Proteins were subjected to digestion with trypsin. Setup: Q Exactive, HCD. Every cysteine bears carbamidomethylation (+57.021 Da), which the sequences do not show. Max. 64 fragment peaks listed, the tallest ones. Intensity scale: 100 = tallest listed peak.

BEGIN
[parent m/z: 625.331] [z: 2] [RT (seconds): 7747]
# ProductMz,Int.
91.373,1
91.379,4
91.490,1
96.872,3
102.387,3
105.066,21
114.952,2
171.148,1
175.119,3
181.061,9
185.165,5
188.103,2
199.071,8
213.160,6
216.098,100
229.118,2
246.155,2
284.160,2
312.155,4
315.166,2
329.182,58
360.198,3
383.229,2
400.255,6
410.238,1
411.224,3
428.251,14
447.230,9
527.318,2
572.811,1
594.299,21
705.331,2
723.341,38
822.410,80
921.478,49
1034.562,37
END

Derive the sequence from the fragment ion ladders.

The 2+ precursor ion, m/z 625.331, has neutral mass 1248.647 Da.

y series (read from the C-terminus; start 19.018, water plus a proton):
y1 175.119: +156.101 = R
y2 246.155: +71.036 = A
y3 360.198: +114.043 = N
y4 447.230: +87.032 = S
y5 594.299: +147.069 = F
y6 723.341: +129.042 = E
y7 822.410: +99.069 = V
y8 921.478: +99.068 = V
y9 1034.562: +113.084 = L/I
Interval from the last y ion to the full peptide (MH+): 215.09 = possibly N + T, or Q + S (order not shown)

The b ions, taken from the N-terminus, build up from a proton (1.007):
b2 216.098: +215.091 = possibly N + T, or Q + S (order not shown)
b3 329.182: +113.084 = L/I
b4 428.251: +99.069 = V
b5 527.318: +99.067 = V

That gives [215.091 Da]LVVEFSNAR; these steps do not settle the rest. Each L may be isoleucine.

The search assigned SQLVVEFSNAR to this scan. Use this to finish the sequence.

SQ accounts for the 215.091 gap (calc. 215.091).
Total: 1248.646 Da calculated, 1248.647 Da from the precursor.

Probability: 0.99
Identified fragments:
  175.119 y1
  185.165 internal LV-CO
  188.103 a2
  199.071 b2-NH3
  213.160 internal LV
  216.098 b2
  229.118 internal VE
  246.155 y2
  312.155 b3-NH3
  329.182 b3
  360.198 y3
  400.255 a4
  410.238 b4-H2O
  411.224 b4-NH3
  428.251 b4
  447.230 y4
  527.318 b5
  572.811 y10-H2O++
  594.299 y5
  705.331 y6-H2O
  723.341 y6
  822.410 y7
  921.478 y8
  1034.562 y9